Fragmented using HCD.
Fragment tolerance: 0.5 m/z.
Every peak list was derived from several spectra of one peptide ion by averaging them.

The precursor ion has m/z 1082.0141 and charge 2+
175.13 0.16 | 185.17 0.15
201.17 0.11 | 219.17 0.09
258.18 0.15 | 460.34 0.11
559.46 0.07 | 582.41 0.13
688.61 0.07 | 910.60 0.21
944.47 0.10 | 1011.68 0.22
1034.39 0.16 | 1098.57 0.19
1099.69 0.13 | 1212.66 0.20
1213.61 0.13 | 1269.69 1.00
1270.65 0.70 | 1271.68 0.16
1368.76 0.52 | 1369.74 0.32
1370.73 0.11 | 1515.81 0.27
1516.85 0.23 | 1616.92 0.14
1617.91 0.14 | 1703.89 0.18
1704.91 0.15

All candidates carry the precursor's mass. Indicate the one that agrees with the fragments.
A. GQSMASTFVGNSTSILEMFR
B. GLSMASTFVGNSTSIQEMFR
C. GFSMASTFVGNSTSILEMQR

Select B (GLSMASTFVGNSTSIQEMFR).

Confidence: firm, 99%
Assignments:
  175.13 y1
  258.18 b3
  460.34 b5
  582.41 y4
  910.60 y7
  944.47 y17-H2O++
  1011.68 y8
  1098.57 y9
  1099.69 y9 iso1
  1212.66 y10
  1213.61 y10 iso1
  1269.69 y11
  1270.65 y11 iso1
  1368.76 y12
  1369.74 y12 iso1
  1515.81 y13
  1516.85 y13 iso1
  1616.92 y14
  1617.91 y14 iso1
  1703.89 y15
  1704.91 y15 iso1